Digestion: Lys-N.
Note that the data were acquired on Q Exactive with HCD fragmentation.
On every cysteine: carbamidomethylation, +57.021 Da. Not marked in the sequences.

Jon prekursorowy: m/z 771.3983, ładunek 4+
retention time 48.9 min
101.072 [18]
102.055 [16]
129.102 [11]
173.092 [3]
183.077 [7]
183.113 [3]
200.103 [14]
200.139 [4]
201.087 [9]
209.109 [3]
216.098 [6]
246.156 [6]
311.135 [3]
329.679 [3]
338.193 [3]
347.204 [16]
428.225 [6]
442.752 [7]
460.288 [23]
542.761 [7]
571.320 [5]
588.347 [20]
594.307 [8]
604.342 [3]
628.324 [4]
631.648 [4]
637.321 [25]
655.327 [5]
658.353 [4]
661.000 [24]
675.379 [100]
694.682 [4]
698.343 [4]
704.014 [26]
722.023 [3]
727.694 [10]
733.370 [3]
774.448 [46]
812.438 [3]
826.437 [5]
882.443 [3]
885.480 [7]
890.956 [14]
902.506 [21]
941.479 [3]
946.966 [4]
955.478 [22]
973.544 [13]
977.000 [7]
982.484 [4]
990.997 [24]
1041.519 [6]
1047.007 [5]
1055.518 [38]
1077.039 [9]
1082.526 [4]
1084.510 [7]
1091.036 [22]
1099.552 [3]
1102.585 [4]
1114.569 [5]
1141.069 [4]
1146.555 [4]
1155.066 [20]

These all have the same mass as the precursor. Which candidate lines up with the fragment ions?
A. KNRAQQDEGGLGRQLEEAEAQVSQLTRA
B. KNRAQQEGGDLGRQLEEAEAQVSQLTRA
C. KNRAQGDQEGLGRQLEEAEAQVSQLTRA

B = KNRAQQEGGDLGRQLEEAEAQVSQLTRA.

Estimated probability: 99%
Fragment assignments: immonium Q = 101.072 | immonium E = 102.055 | int(EA-CO) = 173.092 | int(EA-H2O) = 183.077 | int(AQ) = 200.103 | int(EA) = 201.087 | int(SQ) = 216.098 | y2 = 246.156 | y6-NH3^2+ = 329.679 | y6^2+ = 338.193 | y3 = 347.204 | b7^2+ = 428.225 | y8-H2O^2+ = 442.752 | y4 = 460.288 | b10^2+ = 542.761 | y5-NH3 = 571.320 | y5 = 588.347 | b16^3+ = 594.307 | b17^3+ = 637.321 | y6-NH3 = 658.353 | b18^3+ = 661.000 | y6 = 675.379 | b19^3+ = 704.014 | b20^3+ = 727.694 | y7 = 774.448 | b15^2+ = 826.437 | b16-NH3^2+ = 882.443 | y8-NH3 = 885.480 | b16^2+ = 890.956 | y8 = 902.506 | b17-NH3^2+ = 946.966 | b17^2+ = 955.478 | y9 = 973.544 | b18-NH3^2+ = 982.484 | b18^2+ = 990.997 | b19-NH3^2+ = 1047.007 | b19^2+ = 1055.518 | b20-NH3^2+ = 1082.526 | b10 = 1084.510 | b20^2+ = 1091.036 | y10 = 1102.585 | y21^2+ = 1114.569 | b21-NH3^2+ = 1146.555 | b21^2+ = 1155.066